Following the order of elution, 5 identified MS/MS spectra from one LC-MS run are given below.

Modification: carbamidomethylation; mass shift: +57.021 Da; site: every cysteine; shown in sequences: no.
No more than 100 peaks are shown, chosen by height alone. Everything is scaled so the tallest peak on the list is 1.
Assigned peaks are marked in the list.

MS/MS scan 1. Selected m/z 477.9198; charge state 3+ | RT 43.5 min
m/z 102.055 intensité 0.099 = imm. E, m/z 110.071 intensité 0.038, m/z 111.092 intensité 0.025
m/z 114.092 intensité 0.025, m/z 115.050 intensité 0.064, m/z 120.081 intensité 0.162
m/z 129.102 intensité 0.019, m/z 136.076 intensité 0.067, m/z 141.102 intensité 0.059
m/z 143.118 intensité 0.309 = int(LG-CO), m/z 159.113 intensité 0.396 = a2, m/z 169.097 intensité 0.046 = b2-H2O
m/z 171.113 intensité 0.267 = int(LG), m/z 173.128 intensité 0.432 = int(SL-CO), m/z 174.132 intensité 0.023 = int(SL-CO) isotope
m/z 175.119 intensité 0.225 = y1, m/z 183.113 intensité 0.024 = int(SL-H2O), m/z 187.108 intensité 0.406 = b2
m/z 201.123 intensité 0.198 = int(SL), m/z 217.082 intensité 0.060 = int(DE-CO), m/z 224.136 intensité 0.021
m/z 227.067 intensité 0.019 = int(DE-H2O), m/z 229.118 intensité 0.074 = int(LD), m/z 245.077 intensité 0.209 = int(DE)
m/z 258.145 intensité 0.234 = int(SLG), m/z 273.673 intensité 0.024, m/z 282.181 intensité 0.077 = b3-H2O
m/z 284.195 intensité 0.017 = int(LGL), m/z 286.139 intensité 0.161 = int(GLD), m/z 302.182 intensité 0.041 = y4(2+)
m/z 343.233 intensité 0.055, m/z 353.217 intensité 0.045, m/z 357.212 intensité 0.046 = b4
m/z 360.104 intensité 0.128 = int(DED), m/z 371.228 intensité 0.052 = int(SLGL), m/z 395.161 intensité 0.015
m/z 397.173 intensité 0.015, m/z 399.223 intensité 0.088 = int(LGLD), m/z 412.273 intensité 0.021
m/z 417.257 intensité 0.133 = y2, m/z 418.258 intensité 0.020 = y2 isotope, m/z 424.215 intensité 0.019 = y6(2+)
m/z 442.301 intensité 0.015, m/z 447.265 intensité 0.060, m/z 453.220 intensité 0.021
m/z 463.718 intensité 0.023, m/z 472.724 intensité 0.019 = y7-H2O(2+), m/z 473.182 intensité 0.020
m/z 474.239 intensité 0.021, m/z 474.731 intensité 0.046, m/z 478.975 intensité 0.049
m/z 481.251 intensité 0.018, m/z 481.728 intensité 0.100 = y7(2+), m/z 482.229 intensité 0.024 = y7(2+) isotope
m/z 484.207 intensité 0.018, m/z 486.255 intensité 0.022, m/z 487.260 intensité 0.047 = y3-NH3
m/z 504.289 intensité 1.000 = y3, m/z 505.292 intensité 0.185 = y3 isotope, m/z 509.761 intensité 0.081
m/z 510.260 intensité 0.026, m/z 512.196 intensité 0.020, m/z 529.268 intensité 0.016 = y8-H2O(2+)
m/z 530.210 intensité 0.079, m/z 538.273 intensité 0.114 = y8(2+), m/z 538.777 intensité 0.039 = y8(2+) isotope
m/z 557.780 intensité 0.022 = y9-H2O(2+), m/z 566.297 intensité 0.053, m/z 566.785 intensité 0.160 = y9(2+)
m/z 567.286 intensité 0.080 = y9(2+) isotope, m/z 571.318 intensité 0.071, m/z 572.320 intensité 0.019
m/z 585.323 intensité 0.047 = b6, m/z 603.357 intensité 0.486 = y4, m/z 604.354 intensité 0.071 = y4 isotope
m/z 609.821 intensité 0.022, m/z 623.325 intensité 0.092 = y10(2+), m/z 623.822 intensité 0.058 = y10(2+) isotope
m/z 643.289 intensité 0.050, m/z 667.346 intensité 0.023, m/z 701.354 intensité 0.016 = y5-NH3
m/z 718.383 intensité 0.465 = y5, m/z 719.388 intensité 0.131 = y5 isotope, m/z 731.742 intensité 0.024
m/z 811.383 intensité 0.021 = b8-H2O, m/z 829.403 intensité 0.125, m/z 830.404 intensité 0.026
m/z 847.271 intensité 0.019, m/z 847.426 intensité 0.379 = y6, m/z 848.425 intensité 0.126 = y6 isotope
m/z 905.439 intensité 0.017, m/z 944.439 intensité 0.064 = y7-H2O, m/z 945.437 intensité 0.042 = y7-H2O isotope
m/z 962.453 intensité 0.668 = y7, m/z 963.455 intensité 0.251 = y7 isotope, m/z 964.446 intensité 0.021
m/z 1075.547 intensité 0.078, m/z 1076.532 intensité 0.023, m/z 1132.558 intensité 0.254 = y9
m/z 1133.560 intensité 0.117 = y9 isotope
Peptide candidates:
1. VSLGLDEDVSK[GG]R [firm, 99%]

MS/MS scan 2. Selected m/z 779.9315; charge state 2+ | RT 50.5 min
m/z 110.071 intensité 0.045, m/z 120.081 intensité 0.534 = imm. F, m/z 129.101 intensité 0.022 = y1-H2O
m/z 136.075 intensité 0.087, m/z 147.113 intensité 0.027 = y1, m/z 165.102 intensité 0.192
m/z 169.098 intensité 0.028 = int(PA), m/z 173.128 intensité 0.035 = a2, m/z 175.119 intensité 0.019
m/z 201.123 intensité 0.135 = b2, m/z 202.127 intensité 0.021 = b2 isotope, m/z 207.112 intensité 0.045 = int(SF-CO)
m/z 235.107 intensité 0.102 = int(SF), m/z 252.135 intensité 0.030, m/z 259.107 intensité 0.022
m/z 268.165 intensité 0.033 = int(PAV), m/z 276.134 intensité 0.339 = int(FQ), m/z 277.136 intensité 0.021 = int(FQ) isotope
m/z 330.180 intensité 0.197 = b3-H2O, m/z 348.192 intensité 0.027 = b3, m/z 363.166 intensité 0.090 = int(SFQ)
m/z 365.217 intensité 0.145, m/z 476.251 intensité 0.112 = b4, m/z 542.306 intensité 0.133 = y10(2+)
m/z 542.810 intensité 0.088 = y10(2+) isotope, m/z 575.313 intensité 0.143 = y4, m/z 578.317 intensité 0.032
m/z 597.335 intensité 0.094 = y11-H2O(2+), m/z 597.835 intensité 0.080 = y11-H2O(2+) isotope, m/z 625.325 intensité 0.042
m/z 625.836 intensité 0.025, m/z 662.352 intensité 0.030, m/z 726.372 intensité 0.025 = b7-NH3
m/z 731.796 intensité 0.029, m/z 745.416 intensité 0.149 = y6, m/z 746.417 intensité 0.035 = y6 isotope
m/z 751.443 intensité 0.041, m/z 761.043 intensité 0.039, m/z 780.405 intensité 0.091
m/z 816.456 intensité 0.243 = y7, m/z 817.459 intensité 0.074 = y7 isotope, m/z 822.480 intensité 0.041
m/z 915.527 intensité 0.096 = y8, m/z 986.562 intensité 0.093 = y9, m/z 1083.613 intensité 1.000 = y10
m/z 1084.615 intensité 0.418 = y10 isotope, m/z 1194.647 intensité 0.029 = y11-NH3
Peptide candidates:
1. ISFQPAVAGIK[GG]ADK [firm, 99%]

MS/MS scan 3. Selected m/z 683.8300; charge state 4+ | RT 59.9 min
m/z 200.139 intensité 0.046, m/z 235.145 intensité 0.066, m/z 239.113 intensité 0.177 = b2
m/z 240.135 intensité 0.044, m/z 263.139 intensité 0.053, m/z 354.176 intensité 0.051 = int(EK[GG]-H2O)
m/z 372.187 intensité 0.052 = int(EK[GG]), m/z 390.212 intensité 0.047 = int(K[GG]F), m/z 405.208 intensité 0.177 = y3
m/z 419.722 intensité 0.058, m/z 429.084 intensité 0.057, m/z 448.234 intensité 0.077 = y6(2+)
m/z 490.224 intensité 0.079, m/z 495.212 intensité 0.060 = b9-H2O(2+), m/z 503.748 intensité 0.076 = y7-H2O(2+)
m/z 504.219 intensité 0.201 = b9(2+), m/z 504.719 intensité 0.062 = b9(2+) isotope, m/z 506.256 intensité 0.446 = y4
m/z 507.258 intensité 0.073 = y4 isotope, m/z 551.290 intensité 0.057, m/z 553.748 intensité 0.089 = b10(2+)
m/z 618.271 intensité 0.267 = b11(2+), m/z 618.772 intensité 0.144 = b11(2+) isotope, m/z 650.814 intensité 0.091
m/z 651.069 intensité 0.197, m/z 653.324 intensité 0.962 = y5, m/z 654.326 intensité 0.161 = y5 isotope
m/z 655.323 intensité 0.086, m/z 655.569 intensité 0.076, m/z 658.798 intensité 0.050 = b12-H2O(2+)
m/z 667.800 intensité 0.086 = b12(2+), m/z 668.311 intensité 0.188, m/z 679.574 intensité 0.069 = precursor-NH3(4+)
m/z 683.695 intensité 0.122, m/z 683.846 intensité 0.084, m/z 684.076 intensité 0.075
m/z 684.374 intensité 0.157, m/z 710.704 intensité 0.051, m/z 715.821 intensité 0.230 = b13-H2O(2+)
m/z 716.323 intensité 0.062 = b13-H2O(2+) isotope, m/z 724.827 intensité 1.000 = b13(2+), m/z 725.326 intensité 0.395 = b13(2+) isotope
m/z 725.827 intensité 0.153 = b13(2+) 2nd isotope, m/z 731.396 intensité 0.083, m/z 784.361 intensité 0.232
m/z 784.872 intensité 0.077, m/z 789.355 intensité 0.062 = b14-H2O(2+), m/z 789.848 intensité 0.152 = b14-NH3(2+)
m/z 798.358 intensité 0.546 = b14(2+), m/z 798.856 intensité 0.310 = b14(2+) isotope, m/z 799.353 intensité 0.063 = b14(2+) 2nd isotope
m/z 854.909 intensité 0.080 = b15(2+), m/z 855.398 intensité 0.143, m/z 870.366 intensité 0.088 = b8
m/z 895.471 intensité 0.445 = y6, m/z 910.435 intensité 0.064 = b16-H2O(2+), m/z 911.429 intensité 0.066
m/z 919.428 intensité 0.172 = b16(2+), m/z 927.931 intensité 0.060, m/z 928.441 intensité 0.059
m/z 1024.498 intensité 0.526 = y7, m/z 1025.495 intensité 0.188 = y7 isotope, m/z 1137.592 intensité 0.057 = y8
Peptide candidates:
1. HTSQNTSNHVEVNFLEK[GG]FTTER [firm, 99%]

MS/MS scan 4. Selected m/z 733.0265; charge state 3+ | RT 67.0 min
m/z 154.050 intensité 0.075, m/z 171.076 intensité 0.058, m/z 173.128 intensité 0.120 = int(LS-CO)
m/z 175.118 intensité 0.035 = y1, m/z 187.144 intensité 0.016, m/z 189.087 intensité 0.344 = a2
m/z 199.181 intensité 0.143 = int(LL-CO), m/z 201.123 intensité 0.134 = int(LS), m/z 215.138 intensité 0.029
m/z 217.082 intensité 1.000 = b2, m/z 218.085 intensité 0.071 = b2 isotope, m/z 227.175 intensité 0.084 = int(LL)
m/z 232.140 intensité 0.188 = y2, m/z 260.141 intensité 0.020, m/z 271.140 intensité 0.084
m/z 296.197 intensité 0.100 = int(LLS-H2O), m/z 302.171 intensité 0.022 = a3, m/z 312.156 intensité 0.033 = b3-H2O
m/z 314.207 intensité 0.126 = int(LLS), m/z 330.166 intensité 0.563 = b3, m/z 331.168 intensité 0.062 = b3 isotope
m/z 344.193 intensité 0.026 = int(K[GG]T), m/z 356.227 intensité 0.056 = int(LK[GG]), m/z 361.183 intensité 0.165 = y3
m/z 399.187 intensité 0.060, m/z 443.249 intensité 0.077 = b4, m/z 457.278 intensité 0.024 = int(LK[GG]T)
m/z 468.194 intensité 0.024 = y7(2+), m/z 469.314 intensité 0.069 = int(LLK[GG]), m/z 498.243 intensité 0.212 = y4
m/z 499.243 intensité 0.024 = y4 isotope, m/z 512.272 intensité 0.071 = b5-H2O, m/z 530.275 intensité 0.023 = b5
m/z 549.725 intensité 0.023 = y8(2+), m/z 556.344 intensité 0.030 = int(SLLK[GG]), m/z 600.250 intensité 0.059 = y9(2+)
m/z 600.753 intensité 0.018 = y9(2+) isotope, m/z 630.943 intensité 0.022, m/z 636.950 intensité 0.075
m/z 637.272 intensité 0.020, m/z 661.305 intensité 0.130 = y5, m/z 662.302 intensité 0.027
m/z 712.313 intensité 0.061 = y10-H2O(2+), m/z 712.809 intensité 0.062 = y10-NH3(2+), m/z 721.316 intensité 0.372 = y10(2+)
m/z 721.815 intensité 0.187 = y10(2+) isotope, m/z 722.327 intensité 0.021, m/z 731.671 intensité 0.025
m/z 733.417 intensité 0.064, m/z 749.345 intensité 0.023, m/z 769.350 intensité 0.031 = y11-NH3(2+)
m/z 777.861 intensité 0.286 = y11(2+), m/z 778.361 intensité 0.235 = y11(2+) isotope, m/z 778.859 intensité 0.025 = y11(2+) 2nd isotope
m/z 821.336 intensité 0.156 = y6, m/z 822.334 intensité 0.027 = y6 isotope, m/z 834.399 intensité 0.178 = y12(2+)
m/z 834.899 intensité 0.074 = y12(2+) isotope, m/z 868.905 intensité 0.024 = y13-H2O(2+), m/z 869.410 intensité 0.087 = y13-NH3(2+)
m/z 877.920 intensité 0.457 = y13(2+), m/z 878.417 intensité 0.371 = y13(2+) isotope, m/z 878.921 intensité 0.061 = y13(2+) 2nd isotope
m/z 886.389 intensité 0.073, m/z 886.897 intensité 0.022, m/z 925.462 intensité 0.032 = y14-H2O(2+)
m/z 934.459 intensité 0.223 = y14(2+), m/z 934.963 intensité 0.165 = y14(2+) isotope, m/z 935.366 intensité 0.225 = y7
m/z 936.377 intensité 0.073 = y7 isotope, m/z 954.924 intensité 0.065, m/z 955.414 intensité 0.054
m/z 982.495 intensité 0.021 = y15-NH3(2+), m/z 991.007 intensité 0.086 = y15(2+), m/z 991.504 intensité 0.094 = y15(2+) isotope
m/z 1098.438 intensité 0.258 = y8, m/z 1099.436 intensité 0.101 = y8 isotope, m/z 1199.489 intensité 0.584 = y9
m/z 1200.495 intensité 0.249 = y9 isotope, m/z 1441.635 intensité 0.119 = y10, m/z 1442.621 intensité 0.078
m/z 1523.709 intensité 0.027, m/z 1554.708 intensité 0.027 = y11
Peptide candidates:
1. SELLSLLK[GG]TYNCYHEGR [firm, 99%]

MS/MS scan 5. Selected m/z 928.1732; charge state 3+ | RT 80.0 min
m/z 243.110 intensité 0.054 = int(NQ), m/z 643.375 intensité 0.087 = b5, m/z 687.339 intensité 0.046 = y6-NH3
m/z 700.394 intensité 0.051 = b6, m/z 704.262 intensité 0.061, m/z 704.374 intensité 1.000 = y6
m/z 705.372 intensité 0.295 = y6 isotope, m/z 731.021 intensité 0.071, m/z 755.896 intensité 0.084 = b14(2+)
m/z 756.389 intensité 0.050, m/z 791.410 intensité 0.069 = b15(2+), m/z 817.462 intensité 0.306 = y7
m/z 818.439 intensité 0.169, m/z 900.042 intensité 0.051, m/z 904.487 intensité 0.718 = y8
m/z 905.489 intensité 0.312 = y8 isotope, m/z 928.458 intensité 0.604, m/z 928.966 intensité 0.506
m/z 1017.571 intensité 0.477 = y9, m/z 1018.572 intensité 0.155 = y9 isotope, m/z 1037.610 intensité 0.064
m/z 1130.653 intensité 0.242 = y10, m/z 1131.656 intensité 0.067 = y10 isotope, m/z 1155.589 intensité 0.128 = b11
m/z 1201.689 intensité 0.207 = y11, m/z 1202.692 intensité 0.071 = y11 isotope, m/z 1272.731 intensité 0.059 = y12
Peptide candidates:
1. K[GG]SLSLGPSAAEINQAALLSIPGFVER [good, 90%]

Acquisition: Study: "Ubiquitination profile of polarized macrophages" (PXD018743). This one is from Mus musculus. Recorded for this sample: material: macrophages; treatment: lipopolysaccharide; extract: K-ε-GG ubiquitin remnant peptide enrichment. The digest was prepared with trypsin. Peptides were fragmented with HCD and the spectra were recorded on Q Exactive.